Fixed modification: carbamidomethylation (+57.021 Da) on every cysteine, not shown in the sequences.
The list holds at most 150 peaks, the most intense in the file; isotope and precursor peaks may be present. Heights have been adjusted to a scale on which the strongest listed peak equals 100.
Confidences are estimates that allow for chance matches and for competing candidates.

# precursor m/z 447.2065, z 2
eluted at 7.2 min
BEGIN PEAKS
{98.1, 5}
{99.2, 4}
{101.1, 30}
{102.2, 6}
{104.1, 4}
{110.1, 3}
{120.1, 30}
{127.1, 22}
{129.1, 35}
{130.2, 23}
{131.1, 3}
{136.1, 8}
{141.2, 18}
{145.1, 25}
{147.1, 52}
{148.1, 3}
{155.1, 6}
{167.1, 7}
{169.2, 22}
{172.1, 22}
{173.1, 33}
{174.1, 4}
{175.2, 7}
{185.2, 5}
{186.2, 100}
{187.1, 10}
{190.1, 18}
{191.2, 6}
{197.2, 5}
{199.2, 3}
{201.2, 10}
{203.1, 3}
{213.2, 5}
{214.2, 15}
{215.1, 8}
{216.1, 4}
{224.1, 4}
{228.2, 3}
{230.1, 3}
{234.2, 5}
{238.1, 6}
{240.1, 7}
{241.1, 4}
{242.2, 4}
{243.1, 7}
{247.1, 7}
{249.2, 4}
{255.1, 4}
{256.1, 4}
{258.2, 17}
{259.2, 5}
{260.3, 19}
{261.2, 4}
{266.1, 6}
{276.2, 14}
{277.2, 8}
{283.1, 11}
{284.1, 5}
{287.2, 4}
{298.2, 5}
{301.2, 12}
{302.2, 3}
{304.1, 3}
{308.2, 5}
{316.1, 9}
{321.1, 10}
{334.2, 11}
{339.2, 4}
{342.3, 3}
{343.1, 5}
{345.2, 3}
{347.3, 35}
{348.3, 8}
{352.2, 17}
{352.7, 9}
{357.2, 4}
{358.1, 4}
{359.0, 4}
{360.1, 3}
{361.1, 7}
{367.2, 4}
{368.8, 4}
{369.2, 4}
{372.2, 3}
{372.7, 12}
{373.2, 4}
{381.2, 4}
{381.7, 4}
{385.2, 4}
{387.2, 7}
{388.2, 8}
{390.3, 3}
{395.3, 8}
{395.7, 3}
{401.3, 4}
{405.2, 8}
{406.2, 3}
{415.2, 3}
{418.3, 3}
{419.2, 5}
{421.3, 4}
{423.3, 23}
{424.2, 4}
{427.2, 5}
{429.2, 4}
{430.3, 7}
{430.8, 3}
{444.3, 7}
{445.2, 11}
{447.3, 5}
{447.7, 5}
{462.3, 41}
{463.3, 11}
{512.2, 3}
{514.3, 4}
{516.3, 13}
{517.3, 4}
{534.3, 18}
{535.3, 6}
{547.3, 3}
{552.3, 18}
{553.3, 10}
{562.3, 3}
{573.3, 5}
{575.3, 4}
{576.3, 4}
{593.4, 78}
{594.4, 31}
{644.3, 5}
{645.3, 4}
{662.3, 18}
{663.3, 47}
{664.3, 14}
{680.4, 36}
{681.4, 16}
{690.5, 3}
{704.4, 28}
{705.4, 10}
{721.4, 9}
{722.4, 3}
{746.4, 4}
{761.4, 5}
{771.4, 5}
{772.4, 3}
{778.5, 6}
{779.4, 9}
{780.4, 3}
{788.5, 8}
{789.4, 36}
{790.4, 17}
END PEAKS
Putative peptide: DGQMDSLK
Conf.: secure
Formula: C35H60N10O15S
Calculated monoisotopic mass: 892.3960 Da
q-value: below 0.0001
Source protein: Aconitate hydratase (Nmar_1482, A9A4S4)
Position in protein: 405-412
Residues whose order the peaks leave open: none
Annotated peaks: imm. M 104.1, y1-H2O 129.1, a2 145.1, y1 147.1, b2-H2O 155.1, b2 173.1, y2 260.3, b3-H2O 283.1, b3 301.2, y3 347.3, b4-NH3 415.2, y4-H2O 444.3, y4 462.3, y4+i 463.3, b5 547.3, y5-H2O 575.3, y5 593.4, y5+i 594.4, y6-NH3 704.4, y6-NH3+i 705.4, y6 721.4, y6+i 722.4, y7 778.5

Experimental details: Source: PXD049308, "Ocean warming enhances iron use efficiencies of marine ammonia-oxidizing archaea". Organism(s): Nitrosopumilus maritimus SCM1. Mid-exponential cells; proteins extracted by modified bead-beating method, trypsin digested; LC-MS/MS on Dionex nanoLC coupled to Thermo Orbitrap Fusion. Experimental condition: strain: SCM1; material: whole cells; medium: trace metal clean medium with 1 mM ammonia. The digesting enzyme was trypsin. Instrument for these spectra: Orbitrap Fusion. Fragment m/z values are accurate only to about 0.5.